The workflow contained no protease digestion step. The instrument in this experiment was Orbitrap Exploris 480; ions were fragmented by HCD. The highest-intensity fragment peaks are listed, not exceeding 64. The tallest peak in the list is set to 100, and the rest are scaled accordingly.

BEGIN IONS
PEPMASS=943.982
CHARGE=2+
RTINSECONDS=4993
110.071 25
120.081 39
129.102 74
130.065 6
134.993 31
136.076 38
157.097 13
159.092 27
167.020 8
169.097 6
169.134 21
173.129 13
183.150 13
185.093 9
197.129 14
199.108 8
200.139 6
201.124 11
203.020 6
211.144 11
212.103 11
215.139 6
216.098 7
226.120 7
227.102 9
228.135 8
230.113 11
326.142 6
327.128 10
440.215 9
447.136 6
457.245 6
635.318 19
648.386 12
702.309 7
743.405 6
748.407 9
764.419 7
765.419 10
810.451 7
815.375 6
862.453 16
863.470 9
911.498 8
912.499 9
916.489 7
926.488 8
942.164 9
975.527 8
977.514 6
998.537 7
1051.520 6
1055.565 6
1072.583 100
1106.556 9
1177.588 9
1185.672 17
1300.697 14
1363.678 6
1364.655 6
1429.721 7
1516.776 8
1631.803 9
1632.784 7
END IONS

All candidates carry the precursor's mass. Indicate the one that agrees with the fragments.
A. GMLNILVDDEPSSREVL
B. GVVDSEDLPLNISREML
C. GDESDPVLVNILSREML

Candidate B.

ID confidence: firm, 99%
Peak assignments: y5 (635.318), y6 +I (748.407), y7 +N (862.453), y8 +L (975.527), y9 +P (1072.583), y10 +L (1185.672), y11 +D (1300.697), y12 +E (1429.721), y13 +S (1516.776), y14 +D (1631.803), b2 +GV (157.097), b8 (815.375), y9-NH3 (1055.565), b5-H2O (440.215), a2 (129.102), internal DSED (447.136)